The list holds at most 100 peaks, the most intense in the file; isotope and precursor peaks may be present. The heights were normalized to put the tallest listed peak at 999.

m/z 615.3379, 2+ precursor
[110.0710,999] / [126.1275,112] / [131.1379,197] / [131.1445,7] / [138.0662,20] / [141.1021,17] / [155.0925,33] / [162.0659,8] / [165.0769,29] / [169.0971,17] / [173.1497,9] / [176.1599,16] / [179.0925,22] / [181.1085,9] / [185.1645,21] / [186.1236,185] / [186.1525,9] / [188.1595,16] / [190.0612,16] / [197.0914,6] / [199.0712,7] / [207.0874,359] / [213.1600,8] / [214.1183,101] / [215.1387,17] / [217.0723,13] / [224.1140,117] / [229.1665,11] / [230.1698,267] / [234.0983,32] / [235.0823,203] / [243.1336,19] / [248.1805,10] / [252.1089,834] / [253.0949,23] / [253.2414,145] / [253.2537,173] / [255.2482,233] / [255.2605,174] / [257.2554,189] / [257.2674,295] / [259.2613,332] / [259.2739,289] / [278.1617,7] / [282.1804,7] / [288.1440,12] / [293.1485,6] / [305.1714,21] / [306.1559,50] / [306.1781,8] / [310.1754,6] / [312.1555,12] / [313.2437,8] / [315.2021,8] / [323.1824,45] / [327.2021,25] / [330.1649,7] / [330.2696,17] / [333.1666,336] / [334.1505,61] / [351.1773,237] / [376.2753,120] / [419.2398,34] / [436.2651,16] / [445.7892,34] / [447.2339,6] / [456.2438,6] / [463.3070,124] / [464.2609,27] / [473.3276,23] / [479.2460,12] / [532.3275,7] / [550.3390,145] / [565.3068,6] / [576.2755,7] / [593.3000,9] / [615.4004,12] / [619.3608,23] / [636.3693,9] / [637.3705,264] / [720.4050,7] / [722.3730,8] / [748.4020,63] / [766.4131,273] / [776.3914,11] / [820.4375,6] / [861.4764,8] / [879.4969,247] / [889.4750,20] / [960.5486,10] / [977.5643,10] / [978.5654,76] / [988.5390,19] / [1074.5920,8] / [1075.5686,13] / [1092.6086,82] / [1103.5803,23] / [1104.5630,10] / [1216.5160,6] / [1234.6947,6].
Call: HNVLESSSK[TMT6plex]
Estimated confidence: 99%
Modified residues: a TMT 6/10/11-plex tag on K9 | Monoisotopic mass: 1228.6615 Da | Cleavages seen: 8 of 8 | Species: Mytilus galloprovincialis | Observed mass: 1228.661 Da
Fragment annotation: 376.2753 -> y1; 463.3070 -> y2; 550.3390 -> y3; 637.3705 -> y4; 766.4131 -> y5; 879.4969 -> y6; 978.5654 -> y7; 1092.6086 -> y8; 252.1089 -> b2; 351.1773 -> b3; 464.2609 -> b4; 593.3000 -> b5; 532.3275 -> y3-H2O; 619.3608 -> y4-H2O; 748.4020 -> y5-H2O; 960.5486 -> y7-H2O; 1074.5920 -> y8-H2O; 234.0983 -> b2-H2O; 235.0823 -> b2-NH3; 333.1666 -> b3-H2O; 334.1505 -> b3-NH3; 447.2339 -> b4-NH3; 576.2755 -> b5-NH3; 224.1140 -> a2; 323.1824 -> a3; 436.2651 -> a4; 565.3068 -> a5; 185.1645 -> internal-VL-CO; 186.1236 -> internal-NV-CO; 213.1600 -> internal-VL; 214.1183 -> internal-NV; 215.1387 -> internal-LE-CO; 243.1336 -> internal-LE; 312.1555 -> internal-LES-H2O; 327.2021 -> internal-NVL; 330.1649 -> internal-LES; 456.2438 -> internal-NVLE; 110.0710 -> imm. H; 230.1698 -> whole tag; 126.1275 -> reporter; 131.1379 -> reporter; 131.1445 -> reporter

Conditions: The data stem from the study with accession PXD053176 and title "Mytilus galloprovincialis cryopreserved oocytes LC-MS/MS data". The sample was obtained from Mytilus galloprovincialis. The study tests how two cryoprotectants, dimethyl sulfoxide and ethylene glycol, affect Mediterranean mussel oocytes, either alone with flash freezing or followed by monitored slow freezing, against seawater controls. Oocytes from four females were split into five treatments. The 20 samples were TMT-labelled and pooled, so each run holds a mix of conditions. Conditions of this sample: material: oocytes; multiplexed conditions: seawater control, DMSO 1.5 M, ethylene glycol 1.5 M, each cryoprotectant with flash freezing or monitored slow freezing; fraction: 5. Protein cleavage by trypsin. Run on LTQ Orbitrap Elite.